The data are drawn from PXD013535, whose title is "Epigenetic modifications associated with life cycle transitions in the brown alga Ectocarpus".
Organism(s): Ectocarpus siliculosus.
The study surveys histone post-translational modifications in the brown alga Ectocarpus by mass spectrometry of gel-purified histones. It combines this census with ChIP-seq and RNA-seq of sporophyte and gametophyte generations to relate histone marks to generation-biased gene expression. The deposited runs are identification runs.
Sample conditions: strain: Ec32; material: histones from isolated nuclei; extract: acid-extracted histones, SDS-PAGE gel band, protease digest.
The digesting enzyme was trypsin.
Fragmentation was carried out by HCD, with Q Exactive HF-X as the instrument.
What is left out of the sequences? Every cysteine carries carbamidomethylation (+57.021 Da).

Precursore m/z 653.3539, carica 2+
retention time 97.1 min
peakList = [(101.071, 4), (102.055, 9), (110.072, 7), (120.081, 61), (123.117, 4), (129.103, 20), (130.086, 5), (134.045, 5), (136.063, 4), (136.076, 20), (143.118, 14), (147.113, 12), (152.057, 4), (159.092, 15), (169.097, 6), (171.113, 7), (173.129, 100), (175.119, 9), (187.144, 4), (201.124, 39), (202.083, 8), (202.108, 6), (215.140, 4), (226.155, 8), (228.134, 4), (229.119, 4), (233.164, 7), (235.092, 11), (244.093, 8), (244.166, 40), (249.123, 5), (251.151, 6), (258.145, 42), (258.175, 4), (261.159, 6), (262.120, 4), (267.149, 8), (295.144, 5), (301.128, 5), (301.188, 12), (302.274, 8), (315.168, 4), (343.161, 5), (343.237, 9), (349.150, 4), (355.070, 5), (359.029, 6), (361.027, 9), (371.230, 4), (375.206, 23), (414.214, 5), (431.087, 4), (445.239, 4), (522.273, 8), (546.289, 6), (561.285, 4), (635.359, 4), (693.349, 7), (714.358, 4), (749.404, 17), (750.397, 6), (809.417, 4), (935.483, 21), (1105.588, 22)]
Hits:
1) SLGLWNLFMPK (confidence 0.99)
Formula: C63H96N14O14S
Calculated monoisotopic mass: 1304.6951 Da
Share of listed intensity explained: 68%
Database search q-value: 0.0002
Protein match: Acyl-CoA dehydrogenase (Esi_0223_0017, D7FRX3)
Residues: 54-64
Protein's organism: Ectocarpus siliculosus
Residues whose order the peaks leave open: S1-L2
Interpreted peaks:
mz,ion
147.113,y1
244.166,y2
375.206,y3
522.273,y4
635.359,y5
749.404,y6
935.483,y7
1105.588,y9
201.124,b2
258.145,b3
371.230,b4
129.103,y1-H2O
130.086,y1-NH3
226.155,y2-H2O
173.129,a2
343.237,a4
143.118,internal LG-CO
171.113,internal LG
228.134,internal NL
233.164,internal LF-CO
261.159,internal LF
301.128,internal WN
414.214,internal LWN
561.285,internal WNLF
120.081,immonium F
159.092,immonium W